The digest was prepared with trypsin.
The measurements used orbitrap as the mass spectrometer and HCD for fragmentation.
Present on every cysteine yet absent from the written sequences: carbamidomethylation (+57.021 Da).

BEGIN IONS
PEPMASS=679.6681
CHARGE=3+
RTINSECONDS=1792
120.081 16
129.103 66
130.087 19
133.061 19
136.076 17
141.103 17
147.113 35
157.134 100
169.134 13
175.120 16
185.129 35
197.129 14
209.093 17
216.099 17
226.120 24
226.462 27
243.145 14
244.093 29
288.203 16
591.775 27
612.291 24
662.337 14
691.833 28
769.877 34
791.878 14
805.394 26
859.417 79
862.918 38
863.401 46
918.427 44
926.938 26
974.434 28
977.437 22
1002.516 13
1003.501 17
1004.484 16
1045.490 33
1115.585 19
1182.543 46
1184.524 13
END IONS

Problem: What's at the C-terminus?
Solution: Arginine [R].

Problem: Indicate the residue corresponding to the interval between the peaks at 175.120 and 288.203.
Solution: Peak-to-peak difference 113.083; matches leucine or isoleucine (L/I), residue mass 113.084.

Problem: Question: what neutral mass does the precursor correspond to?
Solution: That works out to 2035.982 Da: (m/z − 1.00728) × 3.

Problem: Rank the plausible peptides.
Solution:
1) ALQDAGVTVHADPTEDELR (confidence 99%)

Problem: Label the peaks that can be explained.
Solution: [(175.120, "y1"), (288.203, "y2"), (859.417, "y7"), (974.434, "y8"), (1045.490, "y9"), (1182.543, "y10"), (591.775, "y10^2+"), (691.833, "y12^2+"), (769.877, "y14^2+"), (805.394, "y15^2+"), (862.918, "y16^2+"), (926.938, "y17^2+"), (185.129, "b2"), (918.427, "y17-NH3^2+"), (157.134, "a2"), (216.099, "internal-QD-CO"), (244.093, "internal-QD")]

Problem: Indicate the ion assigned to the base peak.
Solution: m/z 157.134 is labelled a2, which refers to the first 2 residues (AL), charge 1+, minus CO.